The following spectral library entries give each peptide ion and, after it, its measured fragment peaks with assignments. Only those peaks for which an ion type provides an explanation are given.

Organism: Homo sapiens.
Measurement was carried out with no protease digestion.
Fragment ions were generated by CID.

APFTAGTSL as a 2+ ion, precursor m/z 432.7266
132.102, 241 [y1]
219.134, 625 [y2]
316.166, 192 [b3]
359.194, 100 [y4-H2O]
377.202, 393 [y4]
417.213, 284 [b4]
448.241, 372 [y5]
488.249, 495 [b5]
545.271, 106 [b6]
549.288, 245 [y6]
646.320, 786 [b7]
715.343, 393 [b8-H2O]
733.351, 999 [b8]
Posterior probability: 99%